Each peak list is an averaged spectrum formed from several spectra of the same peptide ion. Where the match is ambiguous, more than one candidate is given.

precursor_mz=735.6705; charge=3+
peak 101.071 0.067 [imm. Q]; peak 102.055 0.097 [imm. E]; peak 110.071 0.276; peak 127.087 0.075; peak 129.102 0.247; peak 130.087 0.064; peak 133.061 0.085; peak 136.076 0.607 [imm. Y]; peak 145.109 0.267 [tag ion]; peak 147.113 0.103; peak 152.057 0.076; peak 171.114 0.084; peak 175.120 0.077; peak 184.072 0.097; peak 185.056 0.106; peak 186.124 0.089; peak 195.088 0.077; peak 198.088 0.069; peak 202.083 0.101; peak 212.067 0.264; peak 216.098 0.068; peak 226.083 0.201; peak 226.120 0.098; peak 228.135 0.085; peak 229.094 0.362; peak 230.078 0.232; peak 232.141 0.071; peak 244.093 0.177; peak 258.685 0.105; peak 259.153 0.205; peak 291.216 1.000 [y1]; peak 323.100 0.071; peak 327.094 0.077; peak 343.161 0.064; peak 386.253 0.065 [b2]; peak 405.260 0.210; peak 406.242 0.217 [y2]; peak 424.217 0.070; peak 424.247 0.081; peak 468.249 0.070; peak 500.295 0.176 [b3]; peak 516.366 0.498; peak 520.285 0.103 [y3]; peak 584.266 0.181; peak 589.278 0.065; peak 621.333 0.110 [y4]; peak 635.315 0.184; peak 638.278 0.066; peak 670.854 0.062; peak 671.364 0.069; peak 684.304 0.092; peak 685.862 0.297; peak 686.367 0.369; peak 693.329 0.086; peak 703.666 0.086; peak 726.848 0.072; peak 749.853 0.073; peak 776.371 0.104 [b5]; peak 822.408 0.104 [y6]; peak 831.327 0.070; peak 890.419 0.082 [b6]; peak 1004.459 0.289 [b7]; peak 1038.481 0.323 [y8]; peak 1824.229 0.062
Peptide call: [+144.1021]-IQNM[+15.9949]ENNYSESNTNDK[+144.1021]
Chance of being right: 99%
PTMs: an iTRAQ 4-plex tag on the N-terminus, oxidation on M4 and an iTRAQ 4-plex tag on K16 | Share of listed intensity explained: 36% | Backbone bonds with an ion: 11 of 15

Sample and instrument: Biological source: Plasmodium falciparum. Precursors were fragmented using HCD.